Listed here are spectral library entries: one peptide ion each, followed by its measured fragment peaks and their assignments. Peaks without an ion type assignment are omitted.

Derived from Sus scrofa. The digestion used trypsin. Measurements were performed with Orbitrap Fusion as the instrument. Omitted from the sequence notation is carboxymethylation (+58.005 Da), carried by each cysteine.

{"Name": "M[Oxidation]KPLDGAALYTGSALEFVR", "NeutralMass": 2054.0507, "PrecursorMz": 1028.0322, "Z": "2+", "ms2": [[175.120,10,"y1"],[183.151,6,"internal PL-CO"],[211.145,4,"internal PL"],[212.141,29,"b2-CH4SO"],[258.130,5,"b2-H2O"],[259.113,3,"b2-NH3"],[274.190,4,"y2"],[276.140,29,"b2"],[326.175,13,"internal PLD"],[383.198,5,"internal PLDG"],[421.260,9,"y3"],[454.235,7,"internal PLDGA"],[486.280,5,"b4"],[525.272,13,"internal PLDGAA"],[537.309,8,"b5-CH4SO"],[550.305,7,"y4"],[601.309,18,"b5"],[663.388,4,"y5"],[665.365,6,"b7-CH4SO"],[729.368,8,"b7"],[734.425,5,"y6"],[736.406,4,"b8-CH4SO"],[800.404,6,"b8"],[821.466,6,"y7"],[849.490,5,"b9-CH4SO"],[878.483,24,"y8"],[881.469,9,"y17-H2O(2+)"],[890.478,52,"y17(2+)"],[913.486,8,"b9"],[954.522,7,"y18(2+)"],[979.533,43,"y9"],[996.046,49,"parent-CH4SO(2+)"],[1019.034,8,"parent-H2O(2+)"],[1076.549,5,"b10"],[1142.599,71,"y10"],[1255.684,48,"y11"],[1326.720,51,"y12"],[1397.754,14,"y13"],[1454.782,71,"y14"],[1569.810,28,"y15"],[1779.950,100,"y17"]]}
Confidence in the match: almost certain, 99%